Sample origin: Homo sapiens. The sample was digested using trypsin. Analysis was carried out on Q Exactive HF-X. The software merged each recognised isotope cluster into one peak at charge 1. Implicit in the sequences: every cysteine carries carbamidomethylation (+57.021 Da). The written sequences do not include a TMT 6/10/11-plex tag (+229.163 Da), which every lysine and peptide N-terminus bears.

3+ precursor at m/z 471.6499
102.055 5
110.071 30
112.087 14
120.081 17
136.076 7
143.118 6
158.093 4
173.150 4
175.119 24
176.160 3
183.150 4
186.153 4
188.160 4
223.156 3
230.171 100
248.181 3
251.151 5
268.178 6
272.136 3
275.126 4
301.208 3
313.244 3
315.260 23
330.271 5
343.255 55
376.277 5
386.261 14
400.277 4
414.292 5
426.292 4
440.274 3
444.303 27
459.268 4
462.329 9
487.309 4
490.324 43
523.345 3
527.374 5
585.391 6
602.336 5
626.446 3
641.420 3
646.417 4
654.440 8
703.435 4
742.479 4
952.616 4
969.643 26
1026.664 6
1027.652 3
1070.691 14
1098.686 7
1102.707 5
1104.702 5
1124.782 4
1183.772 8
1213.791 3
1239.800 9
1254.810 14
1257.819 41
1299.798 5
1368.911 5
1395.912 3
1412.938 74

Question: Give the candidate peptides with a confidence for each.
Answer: LTPILKNR - confident, 99%

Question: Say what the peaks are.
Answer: {"immonium R-17": 112.087, "y1-17": 158.093, "y1": 175.119, "whole tag": 230.171, "y2-17": 272.136, "a1": 315.260, "b1": 343.255, "b2-18": 426.292, "b2": 444.303, "b3-18": 523.345, "int(LKN)": 585.391, "a4": 626.446, "y3": 646.417, "b4": 654.440, "y4-17": 742.479, "y6-17": 952.616, "y6": 969.643, "y7": 1070.691, "b6": 1124.782, "prec": 1412.938}

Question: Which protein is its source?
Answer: Splicing factor 3B subunit 1 (SF3B1, O75533), residues 1020 to 1027.

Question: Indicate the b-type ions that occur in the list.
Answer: b1, b2, b4 and b6.

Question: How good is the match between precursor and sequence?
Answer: Theoretical m/z = 471.6500, thus error = -0.1 ppm.

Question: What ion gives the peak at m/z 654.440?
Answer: m/z 654.440 is labelled b4, which refers to the first 4 residues (LTPI), charge 1+.